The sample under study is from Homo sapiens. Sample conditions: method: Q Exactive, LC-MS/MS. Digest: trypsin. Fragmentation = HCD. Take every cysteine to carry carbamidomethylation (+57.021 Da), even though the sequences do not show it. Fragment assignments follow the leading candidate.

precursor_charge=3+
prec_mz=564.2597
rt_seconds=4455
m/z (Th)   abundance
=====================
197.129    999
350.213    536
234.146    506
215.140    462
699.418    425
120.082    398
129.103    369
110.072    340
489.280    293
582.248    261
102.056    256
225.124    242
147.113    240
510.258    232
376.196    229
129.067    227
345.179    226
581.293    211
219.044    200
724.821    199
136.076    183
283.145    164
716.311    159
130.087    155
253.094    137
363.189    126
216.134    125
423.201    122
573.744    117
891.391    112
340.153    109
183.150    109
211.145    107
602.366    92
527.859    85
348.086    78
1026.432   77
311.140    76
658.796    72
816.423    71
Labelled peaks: 234.146 [y2]; 215.140 [a2]; 120.082 [imm. F]; 129.103 [y1-H2O]; 110.072 [imm. H]; 582.248 [y10²⁺]; 102.056 [a1]; 225.124 [b2-H2O]; 147.113 [y1]; 510.258 [y4]; 345.179 [y3-H2O]; 581.293 [y5]; 724.821 [y13²⁺]; 716.311 [y13-NH3²⁺]; 130.087 [y1-NH3]; 253.094 [HD internal]; 363.189 [y3]; 216.134 [y2-H2O]; 423.201 [N[+0.9840]GIH internal]; 573.744 [y10-NH3²⁺]; 891.391 [b8-H2O]; 340.153 [b3-H2O]; 1026.432 [y9]; 658.796 [y12-NH3²⁺]
Call: EIN[+0.9840]GIHDESNAFESK - almost certain
Modified residues: deamidation on N3
Monoisotopic mass: 1689.7482 Da
Precursor mass error: +5.4 ppm
Cleavages seen: 8 of 14
Protein match: LIM domain only protein 7 (LMO7, Q8WWI1)
Location: 1169-1183
Taxon: Homo sapiens
Measured neutral mass: 1689.757 Da